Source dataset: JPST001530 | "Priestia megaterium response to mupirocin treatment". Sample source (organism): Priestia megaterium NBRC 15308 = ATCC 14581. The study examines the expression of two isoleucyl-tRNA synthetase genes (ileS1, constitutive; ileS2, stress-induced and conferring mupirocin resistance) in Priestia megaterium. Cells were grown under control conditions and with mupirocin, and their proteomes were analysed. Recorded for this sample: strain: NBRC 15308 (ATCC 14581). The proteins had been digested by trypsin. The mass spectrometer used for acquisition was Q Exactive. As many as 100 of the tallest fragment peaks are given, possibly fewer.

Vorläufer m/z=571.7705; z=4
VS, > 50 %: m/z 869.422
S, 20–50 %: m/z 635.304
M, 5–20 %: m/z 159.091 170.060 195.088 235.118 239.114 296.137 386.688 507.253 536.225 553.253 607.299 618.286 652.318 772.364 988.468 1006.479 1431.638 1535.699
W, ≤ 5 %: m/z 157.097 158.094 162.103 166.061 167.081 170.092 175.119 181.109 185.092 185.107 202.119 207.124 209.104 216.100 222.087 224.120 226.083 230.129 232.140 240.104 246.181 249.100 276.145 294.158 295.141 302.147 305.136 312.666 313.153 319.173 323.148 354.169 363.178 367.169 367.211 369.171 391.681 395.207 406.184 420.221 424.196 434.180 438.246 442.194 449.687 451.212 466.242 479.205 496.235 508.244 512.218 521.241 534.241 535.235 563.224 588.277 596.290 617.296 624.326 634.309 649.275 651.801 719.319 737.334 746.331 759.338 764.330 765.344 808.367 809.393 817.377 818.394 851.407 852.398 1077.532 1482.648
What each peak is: y1+ +R (175.12); y2+ +G (232.14); y3+ +S (319.17); y4+ +T (420.22); y5+ +S (507.25); y6+ +Q (635.30); y7+ +H (772.36); y7++ (386.69); y8+ +P (869.42); y9+ +H (1006.48); y10+ +A (1077.53); y11++ +N (596.29); y14+ +SQE (1535.70); b4+ (496.24); b5+ +G (553.25); b6+ +V (652.32); y1-NH3+ (158.09); y3-NH3+ (302.15); y6-H2O+ (617.30); y6-NH3+ (618.29); y8-H2O+ (851.41); y8-NH3+ (852.40); y9-H2O+ (988.47); y12-H2O++ (651.80); y13-NH3+ (1431.64); y14-H2O++ (759.34); y15-NH3++ (808.37); b5-H2O+ (535.24); b6-H2O+ (634.31); b8-H2O+ (818.39); a2+ (230.13); a6+ (624.33); int. GV (157.10); int. PS-H2O (167.08); int. AH-CO (181.11); int. PS (185.09); int. HG (195.09); int. HP-CO (207.12); int. AH (209.10); int. SQ (216.10); int. HP (235.12); int. TH (239.11); int. HGV (294.16); int. PSQ-H2O (295.14); int. THG (296.14); int. PSQ (313.15); int. NAH (323.15); int. PHQ (363.18); int. THGV (395.21); int. PSQE (442.19); immonium W (159.09)
Interpretation: WATHGVPSQENAHPHQSTSGR (0.99)
PTMs: none
Molecular formula: C96H142N34O32
Monoisotopic mass: 2283.0529 Da
Precursor error: -0.0 ppm
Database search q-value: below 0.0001
From protein: Glutamine--fructose-6-phosphate aminotransferase [isomerizing] (glmS, A0A0B6ABH9)
Order not shown by the fragments: W1-H4, S8-E10